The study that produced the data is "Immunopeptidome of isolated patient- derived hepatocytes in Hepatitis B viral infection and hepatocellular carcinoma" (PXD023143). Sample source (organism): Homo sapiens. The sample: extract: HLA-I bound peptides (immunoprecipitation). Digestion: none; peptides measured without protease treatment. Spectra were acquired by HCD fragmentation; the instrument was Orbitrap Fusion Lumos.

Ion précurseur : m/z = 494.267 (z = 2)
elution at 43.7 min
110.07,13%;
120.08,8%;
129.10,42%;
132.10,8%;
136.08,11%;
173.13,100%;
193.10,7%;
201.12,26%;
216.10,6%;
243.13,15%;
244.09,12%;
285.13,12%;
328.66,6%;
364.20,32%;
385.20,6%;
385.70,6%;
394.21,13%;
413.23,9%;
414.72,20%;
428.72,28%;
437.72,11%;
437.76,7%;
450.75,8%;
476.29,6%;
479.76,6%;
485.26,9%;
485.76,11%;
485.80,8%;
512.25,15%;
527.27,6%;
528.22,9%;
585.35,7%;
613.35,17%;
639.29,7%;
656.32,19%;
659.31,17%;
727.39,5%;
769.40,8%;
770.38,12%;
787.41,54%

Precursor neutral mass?
A neutral mass of 986.519 Da follows from (m/z − 1.00728) × 2.

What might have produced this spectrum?
SLKFHNEL (99%)

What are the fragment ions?
y1: 132.10
y4: 512.25
y5: 659.31
y6: 787.41
y6++: 394.21
y7++: 450.75
b2: 201.12
b4: 476.29
b5: 613.35
b6: 727.39
b6++: 364.20
b7++: 428.72
y2-H2O: 243.13
y6-H2O: 769.40
y6-NH3: 770.38
y6-H2O++: 385.20
y6-NH3++: 385.70
a2: 173.13
a5: 585.35
p-H2O++: 485.26
p-NH3++: 485.76
NE-CO internal: 216.10
NE internal: 244.09
FH internal: 285.13
KFH internal: 413.23
KFHN internal: 527.27
FHNE internal: 528.22
H immonium: 110.07
F immonium: 120.08

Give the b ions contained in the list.
b2, b4, b5, b6 and b7.